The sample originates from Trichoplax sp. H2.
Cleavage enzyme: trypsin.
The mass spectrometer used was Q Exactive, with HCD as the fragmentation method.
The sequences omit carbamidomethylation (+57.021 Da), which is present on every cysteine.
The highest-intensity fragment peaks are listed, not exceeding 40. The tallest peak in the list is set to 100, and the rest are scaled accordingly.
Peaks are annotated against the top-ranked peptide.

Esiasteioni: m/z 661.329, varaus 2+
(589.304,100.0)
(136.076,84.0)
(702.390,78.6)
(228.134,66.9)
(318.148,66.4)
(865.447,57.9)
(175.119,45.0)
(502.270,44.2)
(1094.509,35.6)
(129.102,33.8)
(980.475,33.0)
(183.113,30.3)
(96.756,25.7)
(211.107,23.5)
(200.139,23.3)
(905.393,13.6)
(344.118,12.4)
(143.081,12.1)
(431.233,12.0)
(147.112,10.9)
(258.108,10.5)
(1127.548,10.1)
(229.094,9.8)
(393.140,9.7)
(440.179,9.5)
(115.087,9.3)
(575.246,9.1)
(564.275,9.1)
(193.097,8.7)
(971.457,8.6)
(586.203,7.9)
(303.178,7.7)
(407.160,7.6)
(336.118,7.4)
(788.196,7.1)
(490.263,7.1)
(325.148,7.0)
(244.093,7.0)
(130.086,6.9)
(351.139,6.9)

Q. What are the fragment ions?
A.
- 175.12: y1
- 303.18: y2
- 431.23: y3
- 502.27: y4
- 589.30: y5
- 702.39: y6
- 865.45: y7
- 980.48: y8
- 1094.51: y9
- 228.13: b2
- 211.11: b2-NH3
- 325.15: b3-NH3
- 440.18: b4-NH3
- 200.14: a2
- 229.09: internal-NN
- 344.12: internal-NND
- 393.14: internal-NDY
- 136.08: imm(Y)

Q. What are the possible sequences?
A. LNNDYLSAQQR
ID confidence: 99%
Next best: none close

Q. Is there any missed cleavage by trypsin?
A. None.

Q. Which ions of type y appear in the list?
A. y1, y2, y3, y4, y5, y6, y7, y8 and y9.

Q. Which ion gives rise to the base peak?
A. The annotation at m/z 589.304 is y5, which stands for the last 5 residues (SAQQR), charge 1+.